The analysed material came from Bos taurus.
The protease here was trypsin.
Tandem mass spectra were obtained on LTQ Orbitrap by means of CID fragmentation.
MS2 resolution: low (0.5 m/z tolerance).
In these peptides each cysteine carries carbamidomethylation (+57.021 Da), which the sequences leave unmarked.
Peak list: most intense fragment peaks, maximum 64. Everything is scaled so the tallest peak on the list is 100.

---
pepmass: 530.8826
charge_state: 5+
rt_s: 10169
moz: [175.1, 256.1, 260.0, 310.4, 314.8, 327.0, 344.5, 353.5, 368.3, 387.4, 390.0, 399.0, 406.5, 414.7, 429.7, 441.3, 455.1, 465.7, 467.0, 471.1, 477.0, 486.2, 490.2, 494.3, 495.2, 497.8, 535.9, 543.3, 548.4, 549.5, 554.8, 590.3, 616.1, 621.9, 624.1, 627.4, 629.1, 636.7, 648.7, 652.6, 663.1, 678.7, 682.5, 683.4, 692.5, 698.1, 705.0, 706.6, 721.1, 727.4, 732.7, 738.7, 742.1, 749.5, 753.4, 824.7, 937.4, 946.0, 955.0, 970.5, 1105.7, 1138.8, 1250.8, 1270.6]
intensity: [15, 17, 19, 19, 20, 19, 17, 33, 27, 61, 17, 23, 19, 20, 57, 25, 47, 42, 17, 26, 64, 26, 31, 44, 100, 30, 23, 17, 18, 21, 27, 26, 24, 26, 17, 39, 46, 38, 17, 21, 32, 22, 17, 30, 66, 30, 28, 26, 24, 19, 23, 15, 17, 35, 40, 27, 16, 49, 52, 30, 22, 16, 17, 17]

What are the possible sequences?
AHITLGCAGDVEAVQTGIDLLEIVR 0.99

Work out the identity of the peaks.
y1 at 175.1, y3 at 387.4, b9^2 at 441.3, b11^2 at 548.4, y11^2 or y5 at 629.1, b13^2 at 648.7, y12^2 at 678.7, b14^2 at 698.1, y13-H2O^2 at 705.0, b7 at 753.4, b19-H2O^2 at 946.0, b19^2 at 955.0, y8 at 970.5, y21-H2O^2 at 1105.7